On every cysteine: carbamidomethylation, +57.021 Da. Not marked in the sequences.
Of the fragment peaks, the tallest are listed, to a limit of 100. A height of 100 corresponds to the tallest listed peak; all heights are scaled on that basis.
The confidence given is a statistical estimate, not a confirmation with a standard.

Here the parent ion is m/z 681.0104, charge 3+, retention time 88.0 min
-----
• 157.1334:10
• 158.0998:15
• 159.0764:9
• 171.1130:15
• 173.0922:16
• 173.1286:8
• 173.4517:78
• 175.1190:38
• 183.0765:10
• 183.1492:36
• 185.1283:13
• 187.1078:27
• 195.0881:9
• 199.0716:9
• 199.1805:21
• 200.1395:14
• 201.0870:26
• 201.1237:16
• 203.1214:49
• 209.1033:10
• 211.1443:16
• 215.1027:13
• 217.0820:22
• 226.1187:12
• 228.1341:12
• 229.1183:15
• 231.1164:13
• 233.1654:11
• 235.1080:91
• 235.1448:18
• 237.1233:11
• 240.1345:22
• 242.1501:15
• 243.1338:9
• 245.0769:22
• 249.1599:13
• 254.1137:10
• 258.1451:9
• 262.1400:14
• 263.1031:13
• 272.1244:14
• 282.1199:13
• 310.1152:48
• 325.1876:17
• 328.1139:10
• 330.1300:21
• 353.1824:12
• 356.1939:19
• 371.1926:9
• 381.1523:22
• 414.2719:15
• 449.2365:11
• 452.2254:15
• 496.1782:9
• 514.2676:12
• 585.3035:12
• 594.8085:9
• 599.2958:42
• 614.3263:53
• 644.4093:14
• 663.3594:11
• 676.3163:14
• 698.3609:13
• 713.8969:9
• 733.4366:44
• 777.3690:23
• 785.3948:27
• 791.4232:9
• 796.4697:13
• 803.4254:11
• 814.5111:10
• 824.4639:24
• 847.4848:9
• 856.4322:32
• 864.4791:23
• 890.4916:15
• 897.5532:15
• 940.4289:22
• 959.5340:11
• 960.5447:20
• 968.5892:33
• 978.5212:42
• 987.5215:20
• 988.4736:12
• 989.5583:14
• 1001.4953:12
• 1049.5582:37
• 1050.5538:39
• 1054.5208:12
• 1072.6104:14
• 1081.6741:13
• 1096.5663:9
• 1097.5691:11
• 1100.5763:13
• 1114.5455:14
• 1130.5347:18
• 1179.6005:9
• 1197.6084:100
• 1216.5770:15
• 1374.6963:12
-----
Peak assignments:
  175.1190 y1
  452.2254 y3
  599.2958 y4
  698.3609 y5
  785.3948 y6
  856.4322 y7
  1197.6084 y10
  663.3594 y11++
  201.0870 b2
  272.1244 b3
  371.1926 b4
  1179.6005 y10-H2O
  183.0765 b2-H2O
  254.1137 b3-H2O
  353.1824 b4-H2O
  173.0922 a2
  240.1345 int. ASV-H2O
  242.1501 int. AAV
  258.1451 int. ASV
Potential peptides:
* EAAVESEKPLMASVFYNR (low, 50%)
* EAAVESEKPIMASVFYNR (low, 50%)
Likely also present: DGHANMGGILAFR/2 at m/z 679.83, with b3 310.1152, b4 381.1523, y7 733.4366, y8 864.4791, y9 978.5212, y10 1049.5582

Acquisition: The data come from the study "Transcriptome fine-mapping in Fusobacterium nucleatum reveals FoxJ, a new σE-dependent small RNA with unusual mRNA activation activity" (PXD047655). This sample is of Fusobacterium nucleatum subsp. nucleatum ATCC 23726 origin. Experimental condition: strain: ATCC 23726; material: cells; genome: NZ_CP028109.1. The proteins had been digested by trypsin. Data were collected with HCD fragmentation on Orbitrap Fusion.